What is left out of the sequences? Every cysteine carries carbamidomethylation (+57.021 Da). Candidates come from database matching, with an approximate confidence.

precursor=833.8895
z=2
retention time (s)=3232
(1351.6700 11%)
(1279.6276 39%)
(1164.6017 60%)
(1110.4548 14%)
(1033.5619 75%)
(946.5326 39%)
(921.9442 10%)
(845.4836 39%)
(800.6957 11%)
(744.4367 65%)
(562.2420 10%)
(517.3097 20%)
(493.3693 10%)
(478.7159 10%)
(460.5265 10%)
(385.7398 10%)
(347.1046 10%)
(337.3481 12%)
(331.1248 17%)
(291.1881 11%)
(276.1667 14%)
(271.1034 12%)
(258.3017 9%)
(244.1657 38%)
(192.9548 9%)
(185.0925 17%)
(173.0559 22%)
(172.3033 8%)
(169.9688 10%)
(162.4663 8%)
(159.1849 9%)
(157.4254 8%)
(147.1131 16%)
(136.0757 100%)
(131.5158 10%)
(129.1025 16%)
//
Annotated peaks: b(2) = 173.0559, y(2) = 276.1667, internal DGSA = 331.1248, y(4) = 517.3097, y(7) = 744.4367, y(8) = 845.4836, y(9) = 946.5326, y(10) = 1033.5619, y(11) = 1164.6017, y(12) = 1279.6276
Sequences that fit:
#1 GDGSADMSTTGGILQTR - 0.99
Mods: none
Calculated mass: 1665.7628 Da
Mass error: +1.0 ppm
Cleavages seen: 9 of 16
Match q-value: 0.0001
Order not fixed by the main ion series: G1-D2, G3-A5, G11-I13, L14-Q15, T16-R17

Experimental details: Digestion protease: trypsin. The instrument in this experiment was Q Exactive.